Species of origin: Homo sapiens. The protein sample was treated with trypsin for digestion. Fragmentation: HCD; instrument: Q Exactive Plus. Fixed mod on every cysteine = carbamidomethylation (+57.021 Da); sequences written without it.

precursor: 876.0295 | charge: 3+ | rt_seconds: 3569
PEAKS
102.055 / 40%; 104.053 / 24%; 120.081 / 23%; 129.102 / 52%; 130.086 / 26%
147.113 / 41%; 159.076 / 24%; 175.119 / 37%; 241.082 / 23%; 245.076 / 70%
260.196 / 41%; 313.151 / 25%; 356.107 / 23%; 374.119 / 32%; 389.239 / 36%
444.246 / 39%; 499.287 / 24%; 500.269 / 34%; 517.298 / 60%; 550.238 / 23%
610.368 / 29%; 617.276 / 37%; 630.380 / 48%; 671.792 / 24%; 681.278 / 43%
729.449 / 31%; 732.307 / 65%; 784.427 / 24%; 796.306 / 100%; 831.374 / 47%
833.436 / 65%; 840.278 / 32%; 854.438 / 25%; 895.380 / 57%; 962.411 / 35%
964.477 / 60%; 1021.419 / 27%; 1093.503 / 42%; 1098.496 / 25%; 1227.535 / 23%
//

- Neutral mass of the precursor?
  2625.067 Da = 3 × (m/z − 1.00728).

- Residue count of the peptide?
  The peptide has 21 residues.

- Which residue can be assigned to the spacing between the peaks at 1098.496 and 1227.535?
  Observed difference: 129.039. Matching residue: glutamate (E). Residue mass: 129.043.

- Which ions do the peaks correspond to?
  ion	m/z
immonium E	102.055
immonium M	104.053
y1	175.119
int DEE-H2O	356.107
int DEE	374.119
y4	550.238
b5	610.368
b11++	671.792
y5	681.278
y6-CH4SO	732.307
y6	796.306
y7-CH4SO	831.374
b7	854.438
y7	895.380
y8-CH4SO	962.411
b9	1098.496
b10	1227.535

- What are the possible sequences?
  #1 KPVWVDEEDEDEEMVDMM[Oxidation]NNR - very likely, 95%

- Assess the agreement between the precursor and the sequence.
  From the calculated m/z, 876.0296, an error of -0.1 ppm follows.

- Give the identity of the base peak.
  Ion y6 is the peak at m/z 796.306: the last 6 residues (DMMNNR), charge 1+.

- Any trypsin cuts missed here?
  No missed cleavages.